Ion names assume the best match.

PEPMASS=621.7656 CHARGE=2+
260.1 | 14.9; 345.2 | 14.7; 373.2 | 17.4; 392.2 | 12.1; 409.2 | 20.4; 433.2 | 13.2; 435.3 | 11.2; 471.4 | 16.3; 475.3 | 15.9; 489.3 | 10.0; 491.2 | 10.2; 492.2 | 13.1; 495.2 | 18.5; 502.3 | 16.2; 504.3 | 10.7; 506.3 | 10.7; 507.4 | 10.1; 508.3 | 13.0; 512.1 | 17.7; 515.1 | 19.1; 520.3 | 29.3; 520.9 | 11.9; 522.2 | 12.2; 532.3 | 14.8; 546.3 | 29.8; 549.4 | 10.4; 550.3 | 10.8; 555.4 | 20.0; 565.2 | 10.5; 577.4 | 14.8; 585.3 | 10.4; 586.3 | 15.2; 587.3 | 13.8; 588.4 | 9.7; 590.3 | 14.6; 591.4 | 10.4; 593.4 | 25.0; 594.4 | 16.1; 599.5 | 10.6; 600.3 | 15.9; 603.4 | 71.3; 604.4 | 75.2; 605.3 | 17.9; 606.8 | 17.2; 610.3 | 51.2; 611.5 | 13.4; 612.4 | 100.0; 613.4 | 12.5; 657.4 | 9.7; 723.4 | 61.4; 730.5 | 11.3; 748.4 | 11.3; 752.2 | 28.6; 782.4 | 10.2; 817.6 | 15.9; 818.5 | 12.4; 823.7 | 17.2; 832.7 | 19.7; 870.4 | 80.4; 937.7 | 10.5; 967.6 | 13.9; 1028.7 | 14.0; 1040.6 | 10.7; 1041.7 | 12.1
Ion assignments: b3 260.1, a4 345.2, b4 373.2, y3 495.2, b5-18 502.3, b5 520.3, y8^2 520.9, y4 610.3, precursor-18^2 612.4, y5 723.4, b7-18 730.5, b7 748.4, y6 870.4, y8 1040.6
Hits:
- SDGLFLDC[Carbamidomethyl]C[Carbamidomethyl]R (0.99)
Chemical formula: C50H79N15O18S2 | Monoisotopic mass: 1241.5169 Da | Error: -0.2 ppm | Intensity explained: 35% | Bond coverage: 6 of 9 | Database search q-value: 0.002 | Protein match: Isocitrate dehydrogenase, NAD-dependent (MXAN_6337, Q1CYR1) | Position in protein: 180-189 | Neutral mass: 1241.517 Da | Residues whose order the peaks leave open: S1-D2, C8-R10

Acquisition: Organism(s): Myxococcus xanthus DK 1622. Recorded for this sample: strain: DK1622; material: colony cells from interaction zone; medium: CTT agar (1.5%); pairing: wild type with wild type (non-boundary); genotype: wild type. Digest: trypsin. Acquired on LTQ Orbitrap Velos with CID. Fragment tolerance: 0.5 m/z.